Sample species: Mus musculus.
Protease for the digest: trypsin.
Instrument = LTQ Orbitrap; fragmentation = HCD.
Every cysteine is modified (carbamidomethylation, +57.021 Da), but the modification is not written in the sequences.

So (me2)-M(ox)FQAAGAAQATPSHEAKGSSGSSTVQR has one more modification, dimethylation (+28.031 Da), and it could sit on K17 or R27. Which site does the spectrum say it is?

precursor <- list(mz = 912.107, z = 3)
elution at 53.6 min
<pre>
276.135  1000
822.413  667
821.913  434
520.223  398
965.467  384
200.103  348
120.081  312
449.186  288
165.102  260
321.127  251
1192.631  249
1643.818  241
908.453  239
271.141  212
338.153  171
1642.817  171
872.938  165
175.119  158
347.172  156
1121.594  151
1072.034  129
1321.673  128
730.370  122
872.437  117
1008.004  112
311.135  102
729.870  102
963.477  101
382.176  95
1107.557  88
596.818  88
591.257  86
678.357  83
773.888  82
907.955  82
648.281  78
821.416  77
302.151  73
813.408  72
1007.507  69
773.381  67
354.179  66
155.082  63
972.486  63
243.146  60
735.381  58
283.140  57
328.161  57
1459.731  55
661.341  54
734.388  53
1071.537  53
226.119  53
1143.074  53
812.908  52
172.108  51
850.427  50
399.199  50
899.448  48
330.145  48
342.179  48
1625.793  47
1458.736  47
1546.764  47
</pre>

There is a fit between y1 at 175.119, y9 at 908.453 and y10 at 965.467 and K17, and none between y1 at 175.119, y9 at 908.453 and y10 at 965.467 and R27. Site = K17; peptide = (me2)-M(ox)FQAAGAAQATPSHEAK(me2)GSSGSSTVQR.

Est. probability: 90%
Annotation:
* 175.119 = y1
* 734.388 = y7
* 821.416 = y8
* 908.453 = y9
* 965.467 = y10
* 1121.594 = y11
* 1192.631 = y12
* 596.818 = y12++
* 1321.673 = y13
* 661.341 = y13++
* 1458.736 = y14
* 729.870 = y14++
* 773.381 = y15++
* 1642.817 = y16
* 821.913 = y16++
* 872.437 = y17++
* 907.955 = y18++
* 1007.507 = y20++
* 1071.537 = y22++
* 243.146 = y4-H2O++
* 1625.793 = y16-NH3
* 812.908 = y16-H2O++
* 899.448 = y18-NH3++
* 963.477 = y19-NH3++
* 200.103 = int. AAG
* 271.141 = int. QAA
* 328.161 = int. QAAG
* 342.179 = int. AAQA
* 347.172 = int. FQA
* 678.357 = int. PSHEAK(me2)
* 120.081 = Imm-F
* 730.370 = y14++ M+1
* 773.888 = y15++ M+1
* 813.408 = y16-H2O++ M+1
* 822.413 = y16++ M+1
* 872.938 = y17++ M+1
* 1008.004 = y20++ M+1
* 1072.034 = y22++ M+1
* 1459.731 = y14 M+1
* 1643.818 = y16 M+1